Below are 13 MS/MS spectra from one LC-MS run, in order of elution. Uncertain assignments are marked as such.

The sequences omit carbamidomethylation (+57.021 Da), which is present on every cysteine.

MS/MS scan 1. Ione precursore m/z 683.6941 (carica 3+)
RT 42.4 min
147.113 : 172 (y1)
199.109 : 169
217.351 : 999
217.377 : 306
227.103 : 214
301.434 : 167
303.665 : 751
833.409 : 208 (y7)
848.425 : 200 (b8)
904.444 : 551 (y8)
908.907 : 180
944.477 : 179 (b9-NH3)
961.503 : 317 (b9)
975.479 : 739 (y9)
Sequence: SSNKNFIGLLAANSNENKK [fairly confident, 90%]
Formula: C87H145N27O30

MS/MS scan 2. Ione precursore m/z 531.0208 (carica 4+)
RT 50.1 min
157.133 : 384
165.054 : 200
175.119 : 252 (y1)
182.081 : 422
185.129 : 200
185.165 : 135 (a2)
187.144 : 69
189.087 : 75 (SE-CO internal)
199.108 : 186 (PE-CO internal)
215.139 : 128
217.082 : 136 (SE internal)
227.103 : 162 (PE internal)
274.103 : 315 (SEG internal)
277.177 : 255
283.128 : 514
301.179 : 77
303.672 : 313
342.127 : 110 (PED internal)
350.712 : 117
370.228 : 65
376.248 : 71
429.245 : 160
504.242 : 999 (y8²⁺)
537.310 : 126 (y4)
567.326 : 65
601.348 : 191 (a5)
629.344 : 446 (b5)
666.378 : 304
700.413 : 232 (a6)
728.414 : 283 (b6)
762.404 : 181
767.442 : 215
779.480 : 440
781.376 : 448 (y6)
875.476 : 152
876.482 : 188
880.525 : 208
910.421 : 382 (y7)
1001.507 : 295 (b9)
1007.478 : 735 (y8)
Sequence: VLREMVSEGLPEDEAYKR [fairly confident, 90%]
Formula: C91H149N25O31S

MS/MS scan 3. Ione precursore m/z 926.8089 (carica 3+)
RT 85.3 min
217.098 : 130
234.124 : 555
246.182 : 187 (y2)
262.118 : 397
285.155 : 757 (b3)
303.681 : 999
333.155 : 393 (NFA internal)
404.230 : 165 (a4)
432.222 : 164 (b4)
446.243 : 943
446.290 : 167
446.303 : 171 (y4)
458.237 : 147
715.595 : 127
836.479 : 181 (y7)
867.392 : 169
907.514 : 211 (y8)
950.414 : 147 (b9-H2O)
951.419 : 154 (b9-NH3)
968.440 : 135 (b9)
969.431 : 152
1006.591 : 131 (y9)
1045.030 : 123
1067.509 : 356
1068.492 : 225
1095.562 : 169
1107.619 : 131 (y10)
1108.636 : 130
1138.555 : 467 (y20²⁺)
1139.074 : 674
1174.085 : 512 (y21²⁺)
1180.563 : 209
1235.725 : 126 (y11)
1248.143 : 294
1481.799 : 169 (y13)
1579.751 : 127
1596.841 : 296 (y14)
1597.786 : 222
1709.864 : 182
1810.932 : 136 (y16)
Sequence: GINFASTNYTIDMDKTVAFKDTVVK [fairly confident, 90%]
Formula: C124H196N30O40S

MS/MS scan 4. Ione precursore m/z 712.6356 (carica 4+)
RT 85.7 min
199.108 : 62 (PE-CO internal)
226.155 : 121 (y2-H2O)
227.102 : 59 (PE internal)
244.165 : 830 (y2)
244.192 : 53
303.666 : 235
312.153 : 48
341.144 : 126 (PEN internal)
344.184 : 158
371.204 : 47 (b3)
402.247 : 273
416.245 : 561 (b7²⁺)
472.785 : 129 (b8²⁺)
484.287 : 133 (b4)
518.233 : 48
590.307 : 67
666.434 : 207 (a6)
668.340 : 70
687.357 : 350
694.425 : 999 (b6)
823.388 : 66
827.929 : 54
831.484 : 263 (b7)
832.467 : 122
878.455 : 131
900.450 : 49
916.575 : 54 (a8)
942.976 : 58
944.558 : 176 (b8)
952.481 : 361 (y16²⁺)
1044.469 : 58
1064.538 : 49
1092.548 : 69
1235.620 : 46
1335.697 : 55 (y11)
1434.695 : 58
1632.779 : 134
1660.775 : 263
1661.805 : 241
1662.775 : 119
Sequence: VRDIPLHLPENIDLTVRGECYLPK [fairly confident, 90%]
Formula: C127H207N35O37S

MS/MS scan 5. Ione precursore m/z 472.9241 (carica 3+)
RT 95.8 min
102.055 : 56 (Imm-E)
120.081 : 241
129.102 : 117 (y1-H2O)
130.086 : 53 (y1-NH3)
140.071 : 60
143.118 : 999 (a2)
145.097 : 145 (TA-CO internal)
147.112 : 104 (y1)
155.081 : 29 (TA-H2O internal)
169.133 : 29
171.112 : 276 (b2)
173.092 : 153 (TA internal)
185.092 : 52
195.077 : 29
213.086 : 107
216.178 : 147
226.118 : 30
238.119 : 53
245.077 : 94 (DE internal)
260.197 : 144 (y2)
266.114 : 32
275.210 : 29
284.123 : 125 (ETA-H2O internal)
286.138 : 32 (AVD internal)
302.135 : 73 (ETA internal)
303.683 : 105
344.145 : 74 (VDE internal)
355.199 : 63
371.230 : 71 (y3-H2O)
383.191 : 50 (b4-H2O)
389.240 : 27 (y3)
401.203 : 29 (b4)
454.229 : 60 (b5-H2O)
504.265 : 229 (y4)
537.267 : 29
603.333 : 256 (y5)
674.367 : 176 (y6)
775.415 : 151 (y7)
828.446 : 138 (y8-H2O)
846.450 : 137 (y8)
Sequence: GIETAVATAVDELK [confident, 99%]
Formula: C61H105N15O23

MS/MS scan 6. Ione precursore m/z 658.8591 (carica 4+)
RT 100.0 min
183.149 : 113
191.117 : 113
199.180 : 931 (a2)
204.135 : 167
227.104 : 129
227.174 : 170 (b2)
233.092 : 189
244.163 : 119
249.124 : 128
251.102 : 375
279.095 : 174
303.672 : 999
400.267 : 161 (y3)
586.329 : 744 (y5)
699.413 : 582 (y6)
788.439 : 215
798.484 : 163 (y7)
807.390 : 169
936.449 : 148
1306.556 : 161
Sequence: LLPNKTVFENIAFAM(ox)EVIGEKPR [tentative, 60%]; or anything else [tentative, 40%]

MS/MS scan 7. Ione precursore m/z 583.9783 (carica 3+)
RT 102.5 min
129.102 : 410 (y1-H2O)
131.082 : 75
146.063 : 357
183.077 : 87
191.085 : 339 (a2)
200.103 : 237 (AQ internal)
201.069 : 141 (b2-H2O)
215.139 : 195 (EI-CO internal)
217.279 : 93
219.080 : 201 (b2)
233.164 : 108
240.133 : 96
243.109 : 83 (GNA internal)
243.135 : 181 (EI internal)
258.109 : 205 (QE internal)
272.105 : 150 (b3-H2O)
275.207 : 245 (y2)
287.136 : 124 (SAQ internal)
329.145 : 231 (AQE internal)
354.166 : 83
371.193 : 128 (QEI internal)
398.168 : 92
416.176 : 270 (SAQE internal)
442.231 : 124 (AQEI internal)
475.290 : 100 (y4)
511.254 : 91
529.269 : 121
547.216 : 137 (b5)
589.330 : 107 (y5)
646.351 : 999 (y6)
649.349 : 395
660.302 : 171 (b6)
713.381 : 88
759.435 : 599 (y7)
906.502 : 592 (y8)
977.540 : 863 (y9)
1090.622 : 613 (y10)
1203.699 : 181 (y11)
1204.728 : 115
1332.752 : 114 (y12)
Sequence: MSAQEIIAFIGNAEKK [confident, 99%]
Formula: C77H128N20O24S

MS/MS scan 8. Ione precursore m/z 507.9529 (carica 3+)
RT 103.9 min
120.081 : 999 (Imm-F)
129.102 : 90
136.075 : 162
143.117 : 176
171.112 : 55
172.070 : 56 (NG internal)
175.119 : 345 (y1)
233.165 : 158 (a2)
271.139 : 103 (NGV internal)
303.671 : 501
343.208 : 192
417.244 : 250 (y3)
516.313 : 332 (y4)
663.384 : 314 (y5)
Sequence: FINGVLSQFVLER [fairly confident, 90%]
Formula: C71H112N18O19

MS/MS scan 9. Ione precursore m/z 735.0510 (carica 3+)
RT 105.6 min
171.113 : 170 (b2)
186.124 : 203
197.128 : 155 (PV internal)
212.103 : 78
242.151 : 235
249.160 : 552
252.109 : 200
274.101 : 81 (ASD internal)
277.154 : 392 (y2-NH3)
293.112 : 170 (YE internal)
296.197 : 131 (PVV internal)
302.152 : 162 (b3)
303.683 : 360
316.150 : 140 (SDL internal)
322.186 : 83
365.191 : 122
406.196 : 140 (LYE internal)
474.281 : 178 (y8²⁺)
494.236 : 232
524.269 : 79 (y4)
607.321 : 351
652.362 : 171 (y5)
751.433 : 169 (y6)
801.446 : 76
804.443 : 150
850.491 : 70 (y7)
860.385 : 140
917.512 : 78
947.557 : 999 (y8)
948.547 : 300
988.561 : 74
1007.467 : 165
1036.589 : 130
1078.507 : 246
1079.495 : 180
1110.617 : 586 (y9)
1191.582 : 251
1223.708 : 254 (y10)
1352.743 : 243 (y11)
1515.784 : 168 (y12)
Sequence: LGMASDLYEIYPVVKETFK [confident, 99%]
Formula: C103H159N21O30S

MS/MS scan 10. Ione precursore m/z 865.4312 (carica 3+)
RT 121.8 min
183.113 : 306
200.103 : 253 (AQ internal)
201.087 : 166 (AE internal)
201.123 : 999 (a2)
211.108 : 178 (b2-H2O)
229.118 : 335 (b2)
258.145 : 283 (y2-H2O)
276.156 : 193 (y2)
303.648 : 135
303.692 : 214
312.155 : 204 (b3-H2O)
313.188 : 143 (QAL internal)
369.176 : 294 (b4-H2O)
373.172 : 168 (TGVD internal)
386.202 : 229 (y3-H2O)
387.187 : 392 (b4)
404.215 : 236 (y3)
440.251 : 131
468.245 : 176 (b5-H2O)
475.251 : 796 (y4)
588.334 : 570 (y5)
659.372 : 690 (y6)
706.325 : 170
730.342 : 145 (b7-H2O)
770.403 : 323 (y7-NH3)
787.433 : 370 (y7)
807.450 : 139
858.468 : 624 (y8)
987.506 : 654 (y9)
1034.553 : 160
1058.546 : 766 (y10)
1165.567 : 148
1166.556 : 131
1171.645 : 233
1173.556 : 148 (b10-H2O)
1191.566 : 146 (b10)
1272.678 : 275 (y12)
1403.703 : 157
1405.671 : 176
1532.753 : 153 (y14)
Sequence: EVTGVDFWKEMTLAEAQALAQEK [confident, 99%]
Formula: C115H180N28O38S

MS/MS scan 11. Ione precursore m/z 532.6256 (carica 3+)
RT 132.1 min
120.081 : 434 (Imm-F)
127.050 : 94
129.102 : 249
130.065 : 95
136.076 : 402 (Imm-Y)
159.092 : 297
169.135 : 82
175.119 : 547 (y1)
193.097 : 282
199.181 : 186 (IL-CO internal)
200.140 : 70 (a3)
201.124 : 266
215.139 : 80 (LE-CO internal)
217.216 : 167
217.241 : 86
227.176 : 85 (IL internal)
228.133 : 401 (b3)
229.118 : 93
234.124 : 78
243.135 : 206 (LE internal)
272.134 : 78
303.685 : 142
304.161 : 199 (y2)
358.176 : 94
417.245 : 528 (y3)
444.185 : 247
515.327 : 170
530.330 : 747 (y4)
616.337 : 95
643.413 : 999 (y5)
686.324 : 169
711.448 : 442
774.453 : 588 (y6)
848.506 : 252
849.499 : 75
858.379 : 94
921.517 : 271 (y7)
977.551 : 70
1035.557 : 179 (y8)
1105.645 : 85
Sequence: GGILGYNFMLLLER [confident, 99%]
Formula: C74H118N18O19S
Further peaks fit a co-eluting peptide: GDDRIWDILEEVIKEHPVLLNR (5+, m/z 532.69): 444.185: b4, 515.327: y4, 711.448: y6, 848.506: y7, 977.551: y8, 1105.645: y9

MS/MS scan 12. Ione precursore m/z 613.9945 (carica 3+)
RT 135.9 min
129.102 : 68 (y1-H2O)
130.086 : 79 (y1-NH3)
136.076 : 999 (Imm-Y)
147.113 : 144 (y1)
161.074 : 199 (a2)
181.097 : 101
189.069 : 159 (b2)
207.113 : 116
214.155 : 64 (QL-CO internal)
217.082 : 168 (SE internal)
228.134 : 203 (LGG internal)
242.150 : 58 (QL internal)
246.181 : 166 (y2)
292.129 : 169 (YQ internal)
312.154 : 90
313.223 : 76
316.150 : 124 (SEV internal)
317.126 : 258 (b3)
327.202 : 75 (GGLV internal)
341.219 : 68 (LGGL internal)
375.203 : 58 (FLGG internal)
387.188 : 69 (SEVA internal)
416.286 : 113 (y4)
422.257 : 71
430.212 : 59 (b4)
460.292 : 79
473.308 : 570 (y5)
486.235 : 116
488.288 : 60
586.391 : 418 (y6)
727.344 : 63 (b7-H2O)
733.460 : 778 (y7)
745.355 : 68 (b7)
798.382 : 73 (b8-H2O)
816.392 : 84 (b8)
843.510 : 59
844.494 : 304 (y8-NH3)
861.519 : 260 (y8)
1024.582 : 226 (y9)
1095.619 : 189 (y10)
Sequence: GMQLSEVAYQFLGGLVK [confident, 99%]
Formula: C84H134N20O24S

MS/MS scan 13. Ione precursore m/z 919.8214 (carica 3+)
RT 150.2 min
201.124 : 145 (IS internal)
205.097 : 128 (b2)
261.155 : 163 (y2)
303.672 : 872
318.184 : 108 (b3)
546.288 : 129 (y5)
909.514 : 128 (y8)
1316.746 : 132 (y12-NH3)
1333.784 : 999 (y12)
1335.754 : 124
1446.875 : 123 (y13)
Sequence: GFISNTYGGEVDALPTLLHLLGIDNK [fairly confident, 90%]
Formula: C125H197N31O39

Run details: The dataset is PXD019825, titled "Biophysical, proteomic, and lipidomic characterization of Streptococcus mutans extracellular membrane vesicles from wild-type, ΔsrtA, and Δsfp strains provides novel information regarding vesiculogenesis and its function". The sample was obtained from Streptococcus mutans serotype C. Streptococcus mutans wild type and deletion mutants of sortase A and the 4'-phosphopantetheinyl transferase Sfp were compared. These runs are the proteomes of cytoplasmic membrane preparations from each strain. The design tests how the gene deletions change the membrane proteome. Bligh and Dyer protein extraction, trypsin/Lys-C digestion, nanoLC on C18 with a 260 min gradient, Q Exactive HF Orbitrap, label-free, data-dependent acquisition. The sample: material: cytoplasmic membrane; medium: Terleckyj defined medium; genotype: wild type. Protease: trypsin. MS used: Q Exactive HF.